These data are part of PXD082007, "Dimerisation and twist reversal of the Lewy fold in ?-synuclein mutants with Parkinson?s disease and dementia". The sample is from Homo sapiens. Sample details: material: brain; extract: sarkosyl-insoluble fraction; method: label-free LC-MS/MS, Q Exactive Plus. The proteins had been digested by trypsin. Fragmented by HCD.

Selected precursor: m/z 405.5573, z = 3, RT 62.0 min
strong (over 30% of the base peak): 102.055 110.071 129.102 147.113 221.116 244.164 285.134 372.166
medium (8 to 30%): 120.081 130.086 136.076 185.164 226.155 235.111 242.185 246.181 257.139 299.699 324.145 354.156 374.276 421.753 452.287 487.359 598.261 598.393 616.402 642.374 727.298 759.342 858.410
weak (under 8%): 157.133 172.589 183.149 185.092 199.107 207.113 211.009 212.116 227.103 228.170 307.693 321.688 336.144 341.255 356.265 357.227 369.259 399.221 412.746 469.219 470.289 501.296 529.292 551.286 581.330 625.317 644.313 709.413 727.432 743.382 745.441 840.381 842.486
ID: IVRLC(cam)VDDPK (high)
Elemental formula: C52H91N15O16S | Calculated monoisotopic mass: 1213.6489 Da | Mass error: +1.0 ppm | Share of listed intensity explained: 26% | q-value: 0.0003 | Taxon: Homo sapiens
Interpreted peaks: {"y1-H2O": 129.102, "y1-NH3": 130.086, "y1": 147.113, "a2": 185.164, "y2-H2O": 226.155, "y2": 244.164, "b5^2": 321.688, "b3": 369.259, "y9^2": 551.286, "b5": 642.374}
Looks chimeric with: HFSPEELKVK [z=3] - y2 246.181, b2 285.134, b3 372.166, y3 374.276, b4 469.219, y4 487.359, b5 598.261, y5 616.402, b6 727.298, y6 745.441, b7 840.381